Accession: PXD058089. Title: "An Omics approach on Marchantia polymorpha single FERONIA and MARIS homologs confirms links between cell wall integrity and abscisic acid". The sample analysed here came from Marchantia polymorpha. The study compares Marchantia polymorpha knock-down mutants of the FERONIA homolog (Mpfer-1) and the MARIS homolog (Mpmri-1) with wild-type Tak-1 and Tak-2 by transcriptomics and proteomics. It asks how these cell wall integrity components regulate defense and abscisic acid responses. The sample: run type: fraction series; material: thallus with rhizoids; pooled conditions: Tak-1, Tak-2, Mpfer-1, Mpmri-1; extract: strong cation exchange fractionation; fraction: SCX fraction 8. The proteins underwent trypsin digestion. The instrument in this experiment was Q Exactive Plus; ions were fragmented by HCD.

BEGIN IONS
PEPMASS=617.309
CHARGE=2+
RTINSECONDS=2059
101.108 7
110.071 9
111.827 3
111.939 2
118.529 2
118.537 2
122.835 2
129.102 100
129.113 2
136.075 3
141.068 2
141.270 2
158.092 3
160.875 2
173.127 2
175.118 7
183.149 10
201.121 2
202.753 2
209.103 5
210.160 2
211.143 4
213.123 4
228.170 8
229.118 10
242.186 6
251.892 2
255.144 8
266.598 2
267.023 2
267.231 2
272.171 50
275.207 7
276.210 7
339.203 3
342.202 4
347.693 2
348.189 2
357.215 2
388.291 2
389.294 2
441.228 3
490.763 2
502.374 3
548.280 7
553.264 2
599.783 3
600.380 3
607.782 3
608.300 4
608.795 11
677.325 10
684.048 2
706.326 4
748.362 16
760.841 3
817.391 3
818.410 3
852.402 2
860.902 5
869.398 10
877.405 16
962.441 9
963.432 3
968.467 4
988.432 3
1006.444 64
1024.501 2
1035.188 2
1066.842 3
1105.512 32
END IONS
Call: KVEEAEFEPR
Confidence in the match: secure, 99%
Molecular formula: C54H84N14O19 | Share of listed intensity explained: 53% | Bond coverage: 8 of 9 | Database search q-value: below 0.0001 | Protein match: HP domain-containing protein (Mp_1g24640, A0AAF6ATW4) | Position in protein: 131-140 | Taxon: Marchantia polymorpha | Precursor neutral mass: 1232.603 Da
Peak assignments: 1006.44 is y8; 272.17 is y2; 1105.51 is y9; 877.41 is y7; 748.36 is y6; 608.80 is parent-NH3^2+; 677.33 is y5; 229.12 is internal VE; 962.44 is b8; 228.17 is b2; 255.14 is y2-NH3; 548.28 is y4; 101.11 is a1; 175.12 is y1; 211.14 is b2-NH3; 608.30 is parent-H2O^2+; 988.43 is y8-H2O; 158.09 is y1-NH3; 339.20 is b3-H2O; 210.16 is b2-H2O; 553.26 is y9^2+; 357.22 is b3; 129.11 is imm(R); 201.12 is internal VE-CO